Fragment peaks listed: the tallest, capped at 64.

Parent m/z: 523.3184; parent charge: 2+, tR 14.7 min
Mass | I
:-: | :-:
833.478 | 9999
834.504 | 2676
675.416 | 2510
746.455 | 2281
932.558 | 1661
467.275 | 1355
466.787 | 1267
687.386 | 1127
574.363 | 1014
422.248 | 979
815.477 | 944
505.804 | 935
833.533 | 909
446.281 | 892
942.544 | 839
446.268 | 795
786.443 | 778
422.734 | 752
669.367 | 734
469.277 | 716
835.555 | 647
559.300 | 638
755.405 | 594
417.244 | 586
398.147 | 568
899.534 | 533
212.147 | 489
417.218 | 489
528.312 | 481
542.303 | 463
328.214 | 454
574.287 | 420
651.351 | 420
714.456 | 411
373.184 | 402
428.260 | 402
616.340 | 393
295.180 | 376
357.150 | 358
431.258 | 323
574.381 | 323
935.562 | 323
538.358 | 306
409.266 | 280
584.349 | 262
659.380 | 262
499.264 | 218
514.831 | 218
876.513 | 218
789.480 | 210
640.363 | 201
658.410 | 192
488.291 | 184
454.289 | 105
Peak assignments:
ion	m/z
y(8)	833.478
y(6)	675.416
y(7)	746.455
y(9)	932.558
y(9)(2+)	466.787
y(5)	574.363
y(8)-18	815.477
y(4)	446.268
b(8)	786.443
y(8)(2+)	417.244
b(9)	899.534
y(4)-18	428.260
Peptide matches:
- LVSATKEGLK (confidence 0.99)
Modified residues: none
Formula: C46H84N12O15
Calculated monoisotopic mass: 1044.6179 Da
Mass error: +4.1 ppm
Matched intensity: 50%
Bond coverage: 8 of 9
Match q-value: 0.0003
Neutral mass: 1044.622 Da
Residues the ladder does not order: E7-G8

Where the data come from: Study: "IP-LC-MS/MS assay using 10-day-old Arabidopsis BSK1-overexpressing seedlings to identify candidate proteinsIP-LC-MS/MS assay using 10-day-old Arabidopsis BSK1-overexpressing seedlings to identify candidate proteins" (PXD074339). Organism: Arabidopsis thaliana. Digestion protease: trypsin. The fragmentation method was CID, and the measurements were made on timsTOF Pro.